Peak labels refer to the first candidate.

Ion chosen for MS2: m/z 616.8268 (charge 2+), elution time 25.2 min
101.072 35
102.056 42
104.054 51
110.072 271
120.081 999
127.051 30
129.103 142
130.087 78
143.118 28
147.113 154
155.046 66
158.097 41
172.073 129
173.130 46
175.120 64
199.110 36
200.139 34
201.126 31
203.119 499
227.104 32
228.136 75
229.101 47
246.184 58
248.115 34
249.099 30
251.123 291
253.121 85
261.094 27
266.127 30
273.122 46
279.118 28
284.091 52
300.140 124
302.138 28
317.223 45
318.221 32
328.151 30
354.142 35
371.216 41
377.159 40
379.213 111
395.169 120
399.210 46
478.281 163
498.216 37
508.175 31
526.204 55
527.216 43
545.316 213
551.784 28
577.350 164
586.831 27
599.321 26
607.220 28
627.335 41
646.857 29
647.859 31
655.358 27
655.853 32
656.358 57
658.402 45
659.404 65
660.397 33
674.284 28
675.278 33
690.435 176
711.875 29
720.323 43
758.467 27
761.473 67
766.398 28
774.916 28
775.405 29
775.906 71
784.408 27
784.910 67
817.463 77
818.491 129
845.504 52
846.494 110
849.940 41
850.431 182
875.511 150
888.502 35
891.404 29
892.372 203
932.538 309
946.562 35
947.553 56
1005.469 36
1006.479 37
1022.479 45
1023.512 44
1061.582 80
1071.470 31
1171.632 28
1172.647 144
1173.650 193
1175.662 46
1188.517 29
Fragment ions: {"175.12": "y1+ +R", "379.21": "y3+ +GF", "478.28": "y4+ +V", "577.35": "y5+ +V", "690.44": "y6+ +L", "761.47": "y7+ +A", "818.49": "y8+ +G", "875.51": "y9+ +G", "932.54": "y10+ +G", "1061.58": "y11+ +E", "172.07": "b2+ +GN", "155.05": "b2-NH3+", "284.09": "b3-NH3+", "273.12": "a3+", "102.06": "Imm-E", "120.08": "Imm-F"}
Sequence: GNEGGGALVVGFR
How sure: almost certain, 99%
Modified residues: none
Protein: DUF1134 domain-containing protein (C3Y92_00190, A0A4P6HHC2)
Residues: 208-220
Measured neutral mass: 1231.639 Da

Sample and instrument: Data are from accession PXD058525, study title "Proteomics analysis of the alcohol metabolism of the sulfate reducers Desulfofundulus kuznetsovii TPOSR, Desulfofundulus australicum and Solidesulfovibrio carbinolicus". Conditions of this sample: material: cells; genotype: wild type; treatment: electron donor: ethanol; dose: 20 mM; medium: sulfate basal medium with cobalt and vitamin B12; time: mid-exponential phase. Enzymatic digestion was performed using trypsin. Instrument: Orbitrap Exploris 480, HCD.